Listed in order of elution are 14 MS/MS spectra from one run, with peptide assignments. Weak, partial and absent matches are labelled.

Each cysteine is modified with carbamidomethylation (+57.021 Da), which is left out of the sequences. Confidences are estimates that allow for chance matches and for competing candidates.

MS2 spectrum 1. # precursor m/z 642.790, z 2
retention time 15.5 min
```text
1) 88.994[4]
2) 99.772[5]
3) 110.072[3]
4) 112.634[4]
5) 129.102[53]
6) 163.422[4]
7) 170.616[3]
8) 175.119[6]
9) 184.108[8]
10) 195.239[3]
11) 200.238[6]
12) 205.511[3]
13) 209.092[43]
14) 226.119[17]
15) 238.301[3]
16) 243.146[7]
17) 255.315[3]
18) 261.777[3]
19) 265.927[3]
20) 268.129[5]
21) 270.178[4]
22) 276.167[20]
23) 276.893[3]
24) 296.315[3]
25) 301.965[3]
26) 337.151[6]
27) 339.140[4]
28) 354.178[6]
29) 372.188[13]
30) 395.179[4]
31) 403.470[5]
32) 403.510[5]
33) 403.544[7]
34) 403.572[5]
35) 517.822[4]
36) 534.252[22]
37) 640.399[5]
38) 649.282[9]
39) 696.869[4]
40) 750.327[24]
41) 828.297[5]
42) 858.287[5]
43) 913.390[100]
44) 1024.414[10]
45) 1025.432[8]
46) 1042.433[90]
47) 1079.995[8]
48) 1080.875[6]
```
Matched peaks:
y1 175.119
b2-NH3 226.119
b2 243.146
y2 276.167
b3-H2O 354.178
b3 372.188
y4 534.252
y5 649.282
y6 750.327
y7 913.390
y8-H2O 1024.414
y8 1042.433
Sequence: NKEYTDEETR [99%]
Backbone bonds with an ion: 7 of 9
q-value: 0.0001

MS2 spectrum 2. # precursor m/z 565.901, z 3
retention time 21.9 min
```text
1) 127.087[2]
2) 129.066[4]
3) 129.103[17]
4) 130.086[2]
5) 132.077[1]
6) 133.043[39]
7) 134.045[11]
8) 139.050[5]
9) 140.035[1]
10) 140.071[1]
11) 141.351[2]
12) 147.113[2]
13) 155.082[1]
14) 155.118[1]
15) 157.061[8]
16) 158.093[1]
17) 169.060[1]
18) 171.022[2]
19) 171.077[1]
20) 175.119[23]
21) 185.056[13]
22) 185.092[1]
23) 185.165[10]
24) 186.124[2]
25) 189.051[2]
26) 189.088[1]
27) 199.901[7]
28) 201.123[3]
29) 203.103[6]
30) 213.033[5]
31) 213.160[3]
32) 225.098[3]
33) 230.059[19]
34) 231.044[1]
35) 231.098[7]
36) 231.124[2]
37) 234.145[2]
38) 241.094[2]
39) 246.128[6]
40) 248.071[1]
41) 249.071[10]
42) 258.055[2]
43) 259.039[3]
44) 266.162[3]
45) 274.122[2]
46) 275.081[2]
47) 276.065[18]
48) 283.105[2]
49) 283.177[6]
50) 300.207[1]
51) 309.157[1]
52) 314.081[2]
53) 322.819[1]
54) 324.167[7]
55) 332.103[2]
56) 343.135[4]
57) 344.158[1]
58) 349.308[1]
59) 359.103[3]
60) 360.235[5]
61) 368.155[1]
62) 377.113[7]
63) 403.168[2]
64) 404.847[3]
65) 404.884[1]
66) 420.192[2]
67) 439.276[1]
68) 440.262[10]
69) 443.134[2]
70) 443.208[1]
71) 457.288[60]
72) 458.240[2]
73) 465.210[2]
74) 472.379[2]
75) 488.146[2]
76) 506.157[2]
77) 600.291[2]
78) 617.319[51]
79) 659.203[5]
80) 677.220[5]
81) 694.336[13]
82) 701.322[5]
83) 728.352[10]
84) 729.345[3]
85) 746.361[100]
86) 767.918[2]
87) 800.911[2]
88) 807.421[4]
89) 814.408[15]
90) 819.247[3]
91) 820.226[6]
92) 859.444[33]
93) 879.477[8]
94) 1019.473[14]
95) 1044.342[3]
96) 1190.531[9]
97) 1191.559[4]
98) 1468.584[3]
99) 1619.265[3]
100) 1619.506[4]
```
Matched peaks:
PG-CO internal 127.087
a1 133.043
a1 isotope 134.045
PG internal 155.082
y1-NH3 158.093
y1 175.119
GK internal 186.124
TE-CO internal 203.103
TE internal 231.098
CI-CO internal 246.128
a2 248.071
b2-H2O 258.055
CI internal 274.122
NC internal 275.081
b2 276.065
PGK internal 283.177
GNC internal 332.103
b3-H2O 359.103
y3 360.235
b3 377.113
CIE internal 403.168
y4-H2O 439.276
y4-NH3 440.262
CPGK internal 443.208
y4 457.288
b4-H2O 488.146
b4 506.157
y5-NH3 600.291
y5 617.319
b6-H2O 659.203
b6 677.220
y6-H2O 728.352
y6 746.361
b7-H2O 819.247
b7-NH3 820.226
y7 859.444
y8 1019.473
y10 1190.531
Sequence: CDTEGNCIECPGKR [99%]
Backbone bonds with an ion: 10 of 13
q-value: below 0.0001

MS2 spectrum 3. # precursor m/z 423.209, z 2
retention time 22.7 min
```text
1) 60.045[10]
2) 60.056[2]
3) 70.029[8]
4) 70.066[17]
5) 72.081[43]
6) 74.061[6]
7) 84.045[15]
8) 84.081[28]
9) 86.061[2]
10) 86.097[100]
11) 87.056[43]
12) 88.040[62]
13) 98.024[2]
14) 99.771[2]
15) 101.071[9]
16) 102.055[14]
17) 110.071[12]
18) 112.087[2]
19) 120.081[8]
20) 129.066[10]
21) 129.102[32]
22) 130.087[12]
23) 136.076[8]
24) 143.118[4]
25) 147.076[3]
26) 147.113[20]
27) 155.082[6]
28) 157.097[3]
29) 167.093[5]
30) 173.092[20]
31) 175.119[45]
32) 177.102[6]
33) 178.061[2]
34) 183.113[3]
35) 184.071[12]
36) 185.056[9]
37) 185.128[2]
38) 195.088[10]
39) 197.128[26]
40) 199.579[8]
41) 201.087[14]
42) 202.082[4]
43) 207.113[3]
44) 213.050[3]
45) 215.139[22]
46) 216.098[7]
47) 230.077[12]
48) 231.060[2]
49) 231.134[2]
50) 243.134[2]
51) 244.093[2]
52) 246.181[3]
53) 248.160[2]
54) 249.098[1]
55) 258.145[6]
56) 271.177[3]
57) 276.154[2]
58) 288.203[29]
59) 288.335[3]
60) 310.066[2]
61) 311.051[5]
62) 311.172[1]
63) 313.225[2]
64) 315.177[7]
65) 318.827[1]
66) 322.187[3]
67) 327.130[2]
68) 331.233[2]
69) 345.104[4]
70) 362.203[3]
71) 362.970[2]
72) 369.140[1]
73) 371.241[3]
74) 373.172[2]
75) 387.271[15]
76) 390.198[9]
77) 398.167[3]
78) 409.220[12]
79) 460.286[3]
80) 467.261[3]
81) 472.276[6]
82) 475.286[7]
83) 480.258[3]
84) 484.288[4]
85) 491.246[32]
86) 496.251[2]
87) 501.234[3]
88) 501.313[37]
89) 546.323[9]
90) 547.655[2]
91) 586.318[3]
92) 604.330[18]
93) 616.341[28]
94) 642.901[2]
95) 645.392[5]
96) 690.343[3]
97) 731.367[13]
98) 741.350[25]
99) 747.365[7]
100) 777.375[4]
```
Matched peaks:
Imm-V 72.081
Imm-L/I 86.097
a1 87.056
Imm-D 88.040
Imm-R-NH3 112.087
y1 175.119
a2 202.082
b2-NH3 213.050
b2 230.077
y2-NH3 271.177
y2 288.203
b3 345.104
y3 387.271
y4-NH3 484.288
y4 501.313
y5 616.341
y6 731.367
Sequence: NDDNVLR [99%]
Backbone bonds with an ion: 6 of 6
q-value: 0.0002

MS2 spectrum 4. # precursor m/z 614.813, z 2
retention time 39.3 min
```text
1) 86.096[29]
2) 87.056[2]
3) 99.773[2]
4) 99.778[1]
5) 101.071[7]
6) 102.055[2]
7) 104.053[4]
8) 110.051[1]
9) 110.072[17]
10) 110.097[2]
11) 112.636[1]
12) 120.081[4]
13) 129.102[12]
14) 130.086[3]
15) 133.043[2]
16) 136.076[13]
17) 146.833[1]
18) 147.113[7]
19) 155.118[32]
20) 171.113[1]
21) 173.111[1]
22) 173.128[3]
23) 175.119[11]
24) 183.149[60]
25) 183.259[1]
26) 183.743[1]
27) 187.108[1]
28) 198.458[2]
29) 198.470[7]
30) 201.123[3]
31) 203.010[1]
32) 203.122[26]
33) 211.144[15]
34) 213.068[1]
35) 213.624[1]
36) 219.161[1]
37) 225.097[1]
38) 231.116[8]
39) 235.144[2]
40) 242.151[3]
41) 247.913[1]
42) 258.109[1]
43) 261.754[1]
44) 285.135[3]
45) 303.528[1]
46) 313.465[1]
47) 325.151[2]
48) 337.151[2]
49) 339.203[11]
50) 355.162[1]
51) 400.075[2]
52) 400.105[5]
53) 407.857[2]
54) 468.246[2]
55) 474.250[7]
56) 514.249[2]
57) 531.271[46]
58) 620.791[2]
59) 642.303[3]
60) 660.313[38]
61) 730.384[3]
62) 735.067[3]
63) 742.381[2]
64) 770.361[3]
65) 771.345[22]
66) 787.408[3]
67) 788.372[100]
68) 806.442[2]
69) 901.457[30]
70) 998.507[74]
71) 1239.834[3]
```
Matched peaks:
Imm-L/I 86.096
Imm-Q 101.071
Imm-E 102.055
Imm-M 104.053
y1 175.119
PI-CO internal 183.149
a2 203.122
PI internal 211.144
b2 231.116
IQ internal 242.151
QE internal 258.109
PIQ internal 339.203
EGPA internal 355.162
PIQE internal 468.246
y4 474.250
y5-NH3 514.249
y5 531.271
y6-H2O 642.303
y6 660.313
y7-H2O 770.361
y7-NH3 771.345
y7 788.372
y8 901.457
y9 998.507
Sequence: VMPIQEGPAMR [99%]
Backbone bonds with an ion: 7 of 10
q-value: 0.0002

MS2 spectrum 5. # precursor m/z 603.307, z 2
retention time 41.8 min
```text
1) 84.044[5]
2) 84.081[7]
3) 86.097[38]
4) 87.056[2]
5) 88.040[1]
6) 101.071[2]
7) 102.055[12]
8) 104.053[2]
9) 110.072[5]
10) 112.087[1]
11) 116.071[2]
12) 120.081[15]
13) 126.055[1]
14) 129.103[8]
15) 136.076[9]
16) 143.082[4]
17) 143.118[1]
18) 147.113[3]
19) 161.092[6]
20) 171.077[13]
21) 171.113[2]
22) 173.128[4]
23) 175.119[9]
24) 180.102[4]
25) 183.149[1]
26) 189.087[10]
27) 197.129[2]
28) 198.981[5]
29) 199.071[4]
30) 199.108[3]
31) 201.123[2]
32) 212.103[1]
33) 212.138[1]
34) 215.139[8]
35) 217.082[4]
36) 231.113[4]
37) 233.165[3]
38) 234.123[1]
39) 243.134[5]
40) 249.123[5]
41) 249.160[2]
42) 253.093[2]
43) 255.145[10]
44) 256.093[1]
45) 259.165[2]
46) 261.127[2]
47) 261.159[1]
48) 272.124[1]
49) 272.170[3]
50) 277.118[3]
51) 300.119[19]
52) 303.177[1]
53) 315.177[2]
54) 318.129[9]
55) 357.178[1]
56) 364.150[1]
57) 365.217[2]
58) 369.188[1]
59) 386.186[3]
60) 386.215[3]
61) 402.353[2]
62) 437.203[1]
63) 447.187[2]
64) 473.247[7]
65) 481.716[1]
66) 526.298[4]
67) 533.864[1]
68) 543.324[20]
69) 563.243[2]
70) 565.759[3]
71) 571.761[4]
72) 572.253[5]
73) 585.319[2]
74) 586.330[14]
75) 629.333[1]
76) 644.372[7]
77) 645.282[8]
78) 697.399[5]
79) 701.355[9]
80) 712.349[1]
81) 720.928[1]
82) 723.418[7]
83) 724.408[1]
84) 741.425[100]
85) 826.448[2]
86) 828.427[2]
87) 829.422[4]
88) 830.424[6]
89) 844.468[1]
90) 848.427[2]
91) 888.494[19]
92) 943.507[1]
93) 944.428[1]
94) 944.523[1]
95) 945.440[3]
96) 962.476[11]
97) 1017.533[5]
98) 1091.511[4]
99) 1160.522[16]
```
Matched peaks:
Imm-E-H2O 84.044
Imm-L/I 86.097
Imm-E 102.055
Imm-R-NH3 112.087
Imm-F 120.081
GI-CO internal 143.118
a2 161.092
b2-H2O 171.077
GI internal 171.113
y1 175.119
b2 189.087
IT-H2O internal 197.129
SE-H2O internal 199.071
PT internal 199.108
IT internal 215.139
SE internal 217.082
EF-CO internal 249.123
EF internal 277.118
b3-H2O 300.119
b3 318.129
SEF internal 364.150
b4-H2O 447.187
y5-NH3 526.298
y5 543.324
y6 644.372
b6-H2O 645.282
y7-H2O 723.418
y7 741.425
y8 888.494
y9 1017.533
Sequence: TSEFPTPGITR [90%]
Backbone bonds with an ion: 6 of 10
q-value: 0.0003
Apparently also in the isolation window: IENFDISPNR, charge 2, m/z 602.80; its peaks: b2 243.134, b3 357.178, y3 386.215, y4 473.247, y5 586.330, y6 701.355, y7 848.427, y9 1091.511

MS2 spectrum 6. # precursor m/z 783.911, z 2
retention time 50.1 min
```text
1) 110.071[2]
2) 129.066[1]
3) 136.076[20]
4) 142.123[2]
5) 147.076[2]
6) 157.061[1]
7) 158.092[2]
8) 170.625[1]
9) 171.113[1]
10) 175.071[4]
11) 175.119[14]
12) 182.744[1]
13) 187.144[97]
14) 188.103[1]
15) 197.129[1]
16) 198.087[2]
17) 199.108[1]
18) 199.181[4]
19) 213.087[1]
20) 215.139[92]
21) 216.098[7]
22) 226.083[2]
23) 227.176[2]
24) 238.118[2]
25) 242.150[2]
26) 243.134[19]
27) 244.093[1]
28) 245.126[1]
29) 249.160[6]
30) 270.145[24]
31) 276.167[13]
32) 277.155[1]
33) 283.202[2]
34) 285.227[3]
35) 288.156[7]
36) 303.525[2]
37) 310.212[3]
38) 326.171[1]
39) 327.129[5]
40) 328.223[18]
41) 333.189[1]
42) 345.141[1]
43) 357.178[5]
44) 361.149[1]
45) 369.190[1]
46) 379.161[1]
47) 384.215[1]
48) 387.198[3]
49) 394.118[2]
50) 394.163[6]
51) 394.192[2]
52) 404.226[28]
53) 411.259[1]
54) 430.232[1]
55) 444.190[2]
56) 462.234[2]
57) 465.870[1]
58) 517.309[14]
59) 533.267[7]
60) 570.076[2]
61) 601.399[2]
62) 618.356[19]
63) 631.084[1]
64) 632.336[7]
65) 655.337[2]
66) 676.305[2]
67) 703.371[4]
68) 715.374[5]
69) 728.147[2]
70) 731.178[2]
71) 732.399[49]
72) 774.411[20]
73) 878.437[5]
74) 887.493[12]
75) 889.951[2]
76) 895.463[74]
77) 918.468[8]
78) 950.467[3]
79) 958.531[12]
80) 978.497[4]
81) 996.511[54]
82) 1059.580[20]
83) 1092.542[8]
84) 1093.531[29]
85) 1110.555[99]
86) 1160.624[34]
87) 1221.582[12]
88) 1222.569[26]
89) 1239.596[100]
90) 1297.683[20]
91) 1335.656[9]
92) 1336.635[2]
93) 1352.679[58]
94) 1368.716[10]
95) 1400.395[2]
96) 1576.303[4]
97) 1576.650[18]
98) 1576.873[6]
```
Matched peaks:
Imm-Y 136.076
y1-NH3 158.092
y1 175.119
a2 187.144
NT-CO internal 188.103
b2-H2O 197.129
NT-H2O internal 198.087
LL-CO internal 199.181
b2 215.139
NT internal 216.098
EN-H2O internal 226.083
LL internal 227.176
LQ internal 242.150
LE internal 243.134
EN internal 244.093
y2 276.167
b3-H2O 310.212
ENT-H2O internal 327.129
b3 328.223
ENT internal 345.141
LEN internal 357.178
NTY-H2O internal 361.149
NTY internal 379.161
y3-NH3 387.198
y3 404.226
y4 517.309
y5 618.356
y6-NH3 715.374
y6 732.399
y7-NH3 878.437
y7 895.463
y8-H2O 978.497
y8 996.511
y9-H2O 1092.542
y9-NH3 1093.531
y9 1110.555
y10-H2O 1221.582
y10-NH3 1222.569
y10 1239.596
y11-NH3 1335.656
y11 1352.679
Sequence: TLLENTYNTLQTR [99%]
Backbone bonds with an ion: 11 of 12
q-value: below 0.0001

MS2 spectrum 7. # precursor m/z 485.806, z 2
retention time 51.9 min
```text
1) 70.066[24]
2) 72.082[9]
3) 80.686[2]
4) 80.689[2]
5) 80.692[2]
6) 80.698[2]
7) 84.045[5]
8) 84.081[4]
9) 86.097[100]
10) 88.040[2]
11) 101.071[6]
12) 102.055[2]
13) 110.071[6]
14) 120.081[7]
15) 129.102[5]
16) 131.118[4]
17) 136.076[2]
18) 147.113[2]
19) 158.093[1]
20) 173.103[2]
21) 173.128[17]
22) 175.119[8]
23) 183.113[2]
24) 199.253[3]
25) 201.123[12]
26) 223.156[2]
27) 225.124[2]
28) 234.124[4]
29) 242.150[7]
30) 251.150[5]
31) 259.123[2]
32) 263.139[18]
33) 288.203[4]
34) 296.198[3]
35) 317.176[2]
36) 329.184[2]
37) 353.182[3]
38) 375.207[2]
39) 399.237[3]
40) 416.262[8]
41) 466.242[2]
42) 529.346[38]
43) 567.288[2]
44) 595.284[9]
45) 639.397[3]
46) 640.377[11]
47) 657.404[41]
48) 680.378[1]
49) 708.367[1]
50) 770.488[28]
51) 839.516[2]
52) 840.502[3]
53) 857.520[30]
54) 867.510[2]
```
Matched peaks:
Imm-Q-NH3 84.045
Imm-L/I 86.097
Imm-Q 101.071
y1-NH3 158.093
a2 173.128
y1 175.119
b2-H2O 183.113
b2 201.123
LQ internal 242.150
y2 288.203
b3-H2O 296.198
SLQ internal 329.184
y3-NH3 399.237
y3 416.262
y4 529.346
y5-NH3 640.377
y5 657.404
y6 770.488
y7-H2O 839.516
y7 857.520
Sequence: LSLQLQLR [99%]
Backbone bonds with an ion: 7 of 7
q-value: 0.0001

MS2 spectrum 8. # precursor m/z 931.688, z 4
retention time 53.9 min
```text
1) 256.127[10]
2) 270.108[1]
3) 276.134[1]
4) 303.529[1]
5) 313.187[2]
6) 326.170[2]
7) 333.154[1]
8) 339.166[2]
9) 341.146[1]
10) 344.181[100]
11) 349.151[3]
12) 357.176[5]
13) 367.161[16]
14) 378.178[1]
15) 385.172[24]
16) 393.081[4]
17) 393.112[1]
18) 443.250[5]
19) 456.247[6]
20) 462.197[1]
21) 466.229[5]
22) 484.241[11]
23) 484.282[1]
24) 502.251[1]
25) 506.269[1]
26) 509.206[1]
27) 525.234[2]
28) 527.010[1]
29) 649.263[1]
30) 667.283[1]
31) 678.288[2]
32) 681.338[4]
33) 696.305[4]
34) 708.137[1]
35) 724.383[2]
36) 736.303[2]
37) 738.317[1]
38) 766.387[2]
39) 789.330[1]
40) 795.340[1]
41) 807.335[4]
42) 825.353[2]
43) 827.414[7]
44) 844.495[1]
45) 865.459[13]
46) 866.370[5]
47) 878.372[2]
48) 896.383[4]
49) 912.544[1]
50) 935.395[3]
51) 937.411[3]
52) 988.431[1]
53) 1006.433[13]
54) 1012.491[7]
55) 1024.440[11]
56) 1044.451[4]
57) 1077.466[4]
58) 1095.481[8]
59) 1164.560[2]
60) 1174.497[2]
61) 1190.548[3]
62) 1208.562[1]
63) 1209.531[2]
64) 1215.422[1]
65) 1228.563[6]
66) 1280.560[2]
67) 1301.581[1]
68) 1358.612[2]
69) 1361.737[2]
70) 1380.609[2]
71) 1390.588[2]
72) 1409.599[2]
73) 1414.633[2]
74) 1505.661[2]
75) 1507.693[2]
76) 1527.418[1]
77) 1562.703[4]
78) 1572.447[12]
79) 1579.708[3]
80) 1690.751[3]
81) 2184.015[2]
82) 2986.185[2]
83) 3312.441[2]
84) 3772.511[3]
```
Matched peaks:
APS internal 256.127
QIA internal 313.187
y3-H2O 326.170
GFQ internal 333.154
y3 344.181
PGTE internal 385.172
y4 443.250
EGFQ internal 462.197
PGTEV internal 484.241
b5 506.269
PSHM(+15.99)LV internal 681.338
b7 766.387
y8 827.414
b8 865.459
b9 1012.491
b11 1228.563
b13 1414.633
b35++ 1690.751
b21-H2O 2184.015
Sequence: IAPSHM(+15.99)LVM(+15.99)TDEGFQIAGAAEGGGHSAASAPGTEVPVE [60%]

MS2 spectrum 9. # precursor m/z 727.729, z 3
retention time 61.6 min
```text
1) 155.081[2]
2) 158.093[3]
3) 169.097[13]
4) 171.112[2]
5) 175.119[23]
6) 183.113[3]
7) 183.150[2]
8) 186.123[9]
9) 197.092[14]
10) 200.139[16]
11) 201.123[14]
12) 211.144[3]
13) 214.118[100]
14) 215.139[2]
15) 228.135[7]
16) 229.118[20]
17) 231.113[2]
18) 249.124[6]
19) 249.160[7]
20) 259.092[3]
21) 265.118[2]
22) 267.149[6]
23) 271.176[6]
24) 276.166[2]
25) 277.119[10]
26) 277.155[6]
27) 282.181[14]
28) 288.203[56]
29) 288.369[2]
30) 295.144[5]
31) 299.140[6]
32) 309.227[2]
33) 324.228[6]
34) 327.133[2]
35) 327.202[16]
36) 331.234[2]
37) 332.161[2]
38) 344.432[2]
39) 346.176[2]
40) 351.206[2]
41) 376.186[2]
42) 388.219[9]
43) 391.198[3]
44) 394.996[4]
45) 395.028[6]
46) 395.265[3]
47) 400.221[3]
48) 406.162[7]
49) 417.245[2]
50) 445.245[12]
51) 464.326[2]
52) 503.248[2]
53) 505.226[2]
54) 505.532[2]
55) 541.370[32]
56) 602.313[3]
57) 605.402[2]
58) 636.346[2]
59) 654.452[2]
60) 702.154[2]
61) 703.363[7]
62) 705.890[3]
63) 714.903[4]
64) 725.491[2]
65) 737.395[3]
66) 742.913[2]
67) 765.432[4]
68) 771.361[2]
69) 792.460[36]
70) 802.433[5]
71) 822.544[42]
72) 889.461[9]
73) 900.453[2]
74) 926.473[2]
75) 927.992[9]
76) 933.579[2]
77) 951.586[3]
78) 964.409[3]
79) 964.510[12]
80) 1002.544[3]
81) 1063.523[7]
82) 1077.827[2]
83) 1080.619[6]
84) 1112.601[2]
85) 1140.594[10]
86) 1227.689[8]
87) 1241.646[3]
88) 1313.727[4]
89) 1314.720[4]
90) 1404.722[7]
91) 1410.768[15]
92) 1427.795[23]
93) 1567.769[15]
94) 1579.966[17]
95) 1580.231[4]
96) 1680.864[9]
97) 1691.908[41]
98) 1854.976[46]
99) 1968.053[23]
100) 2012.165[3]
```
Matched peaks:
y1-NH3 158.093
y1 175.119
PI-CO internal 183.150
a2 186.123
b2-NH3 197.092
NI-CO internal 200.139
VE-CO internal 201.123
PI internal 211.144
b2 214.118
NI internal 228.135
VE internal 229.118
IY-CO internal 249.160
YT internal 265.118
y2-NH3 271.176
IY internal 277.155
y2 288.203
YY-CO internal 299.140
YY internal 327.133
b3 327.202
y6-NH3++ 388.219
NIY internal 391.198
y3-NH3 400.221
y3 417.245
y7-H2O++ 445.245
PPIRGD internal 636.346
y12-NH3++ 705.890
y6 792.460
y15++ 927.992
y8 964.510
y11-NH3 1313.727
y11-NH3 isotope 1314.720
y12-NH3 1410.768
y12 1427.795
y14 1691.908
y15 1854.976
y16 1968.053
Sequence: VNIYYTPPIRGDYLVEIR [99%]
Backbone bonds with an ion: 9 of 17
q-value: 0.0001

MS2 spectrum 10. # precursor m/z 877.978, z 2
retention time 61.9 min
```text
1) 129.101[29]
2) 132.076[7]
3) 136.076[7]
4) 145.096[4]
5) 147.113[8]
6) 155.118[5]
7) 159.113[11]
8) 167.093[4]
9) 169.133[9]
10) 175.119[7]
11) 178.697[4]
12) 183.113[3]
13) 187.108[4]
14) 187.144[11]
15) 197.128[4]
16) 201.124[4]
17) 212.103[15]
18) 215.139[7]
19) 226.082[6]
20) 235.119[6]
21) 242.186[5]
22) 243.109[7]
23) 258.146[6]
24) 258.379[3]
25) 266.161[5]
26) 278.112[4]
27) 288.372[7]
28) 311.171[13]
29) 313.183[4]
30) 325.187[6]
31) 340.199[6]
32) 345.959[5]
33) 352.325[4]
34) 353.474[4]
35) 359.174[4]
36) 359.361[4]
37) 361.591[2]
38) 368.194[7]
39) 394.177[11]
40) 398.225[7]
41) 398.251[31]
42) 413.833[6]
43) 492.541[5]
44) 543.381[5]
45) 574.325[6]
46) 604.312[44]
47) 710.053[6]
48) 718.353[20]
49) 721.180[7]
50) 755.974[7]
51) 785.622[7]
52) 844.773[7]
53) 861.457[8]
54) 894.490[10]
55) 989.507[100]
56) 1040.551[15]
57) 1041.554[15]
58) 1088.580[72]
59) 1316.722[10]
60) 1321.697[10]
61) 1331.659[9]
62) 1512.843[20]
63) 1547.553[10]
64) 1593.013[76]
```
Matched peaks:
y1-H2O 129.101
y1 147.113
a2 159.113
b2 187.108
VGT internal 258.146
PNV internal 311.171
LNP internal 325.187
GPNV internal 368.194
y3 394.177
y5 604.312
y6 718.353
y9 989.507
y10 1088.580
Sequence: SVLGPNVVGTLNPLCSK [90%]
Backbone bonds with an ion: 7 of 16
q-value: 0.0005

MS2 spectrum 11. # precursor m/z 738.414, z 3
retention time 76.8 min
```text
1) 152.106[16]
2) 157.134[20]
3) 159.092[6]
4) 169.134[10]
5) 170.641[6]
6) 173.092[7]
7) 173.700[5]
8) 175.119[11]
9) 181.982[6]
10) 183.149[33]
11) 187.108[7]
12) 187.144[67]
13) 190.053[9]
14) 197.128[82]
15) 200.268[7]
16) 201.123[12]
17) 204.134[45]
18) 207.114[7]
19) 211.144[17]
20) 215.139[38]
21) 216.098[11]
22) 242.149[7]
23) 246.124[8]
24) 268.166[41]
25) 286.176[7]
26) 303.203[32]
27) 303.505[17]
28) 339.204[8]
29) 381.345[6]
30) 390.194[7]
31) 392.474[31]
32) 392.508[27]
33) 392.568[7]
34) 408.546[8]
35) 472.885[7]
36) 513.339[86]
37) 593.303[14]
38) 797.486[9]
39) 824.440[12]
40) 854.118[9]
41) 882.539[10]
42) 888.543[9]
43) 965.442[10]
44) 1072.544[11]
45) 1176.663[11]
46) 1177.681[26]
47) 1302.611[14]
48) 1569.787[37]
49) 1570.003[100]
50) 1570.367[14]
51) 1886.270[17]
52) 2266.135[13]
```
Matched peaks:
y3++ 152.106
TA internal 173.092
PI-CO internal 183.149
y2-NH3 187.108
a2 187.144
b2-H2O 197.128
SL internal 201.123
y2 204.134
PI internal 211.144
b2 215.139
LQ internal 242.149
b3-H2O 268.166
b3 286.176
y3 303.203
QPI internal 339.204
y5 513.339
y8 882.539
Sequence: LTALDSLSHVFFLQQPIVGK [90%]
Backbone bonds with an ion: 6 of 19
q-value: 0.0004

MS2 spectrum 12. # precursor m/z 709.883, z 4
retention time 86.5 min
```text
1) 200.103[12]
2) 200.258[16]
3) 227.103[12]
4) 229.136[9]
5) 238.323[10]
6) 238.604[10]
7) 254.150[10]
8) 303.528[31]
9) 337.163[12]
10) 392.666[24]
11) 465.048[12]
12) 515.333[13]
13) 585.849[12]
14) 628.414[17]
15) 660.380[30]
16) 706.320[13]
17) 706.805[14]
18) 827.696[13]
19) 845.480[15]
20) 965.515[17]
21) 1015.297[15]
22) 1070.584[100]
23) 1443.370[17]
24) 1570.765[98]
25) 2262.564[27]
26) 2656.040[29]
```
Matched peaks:
b4 337.163
y4 515.333
y5 628.414
b7 660.380
b10 965.515
y9 1070.584
Sequence: GHAAPILYAAWAQVGLFPESELLNLR [60%]

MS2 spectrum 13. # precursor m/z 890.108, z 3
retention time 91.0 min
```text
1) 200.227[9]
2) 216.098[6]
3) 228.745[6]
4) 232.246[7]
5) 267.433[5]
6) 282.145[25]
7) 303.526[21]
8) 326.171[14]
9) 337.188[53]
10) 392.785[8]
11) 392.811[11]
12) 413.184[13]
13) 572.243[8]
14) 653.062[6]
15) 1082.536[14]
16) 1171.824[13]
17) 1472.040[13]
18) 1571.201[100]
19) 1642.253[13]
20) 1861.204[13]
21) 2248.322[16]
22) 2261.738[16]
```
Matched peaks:
b3 282.145
b4 413.184
y9 1082.536
Sequence: (-17.03)-QVAMYPVETEITQLYTLDDSQLK [60%]

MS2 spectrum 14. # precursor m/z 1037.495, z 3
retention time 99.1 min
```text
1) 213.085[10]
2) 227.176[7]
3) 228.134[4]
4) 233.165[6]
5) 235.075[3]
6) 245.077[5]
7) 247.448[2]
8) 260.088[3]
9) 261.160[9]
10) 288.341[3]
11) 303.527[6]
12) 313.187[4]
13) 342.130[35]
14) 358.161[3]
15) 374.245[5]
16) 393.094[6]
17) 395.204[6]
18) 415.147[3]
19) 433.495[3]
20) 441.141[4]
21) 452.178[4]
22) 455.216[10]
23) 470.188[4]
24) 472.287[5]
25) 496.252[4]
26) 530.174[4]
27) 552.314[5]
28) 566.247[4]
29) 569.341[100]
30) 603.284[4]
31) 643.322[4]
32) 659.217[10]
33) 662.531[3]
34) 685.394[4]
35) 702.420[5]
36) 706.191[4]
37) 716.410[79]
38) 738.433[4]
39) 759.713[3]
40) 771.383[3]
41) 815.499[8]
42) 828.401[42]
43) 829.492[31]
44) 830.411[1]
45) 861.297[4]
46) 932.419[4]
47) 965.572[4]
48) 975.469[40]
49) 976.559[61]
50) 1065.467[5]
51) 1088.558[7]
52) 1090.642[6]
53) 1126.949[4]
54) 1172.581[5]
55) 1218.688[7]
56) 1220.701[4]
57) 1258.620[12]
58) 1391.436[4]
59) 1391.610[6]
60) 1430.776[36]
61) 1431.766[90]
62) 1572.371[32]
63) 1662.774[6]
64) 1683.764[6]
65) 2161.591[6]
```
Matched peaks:
b2 227.176
b3 374.245
y3 395.204
y4 496.252
y5 643.322
b6-NH3 685.394
b6 702.420
y6 771.383
b7 815.499
y7 828.401
y16-H2O++ 932.419
y8 975.469
y9 1088.558
y11-CH4SO 1258.620
Sequence: ILFLTNLPDDSDEAMLSM(+15.99)LFGQFTGYR [55%]; or ILFLTNLPDDSDEAM(+15.99)LSMLFGQFTGYR [35%]
The doubt is over which residue is modified.

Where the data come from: The analysed material came from Schistosoma mansoni. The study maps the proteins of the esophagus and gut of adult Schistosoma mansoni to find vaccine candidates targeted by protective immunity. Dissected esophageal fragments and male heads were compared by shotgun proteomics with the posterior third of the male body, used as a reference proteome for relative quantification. Conditions of this sample: material: esophageal fragment; time: adult, 45 days after mouse infection. Proteins were cut into peptides with trypsin.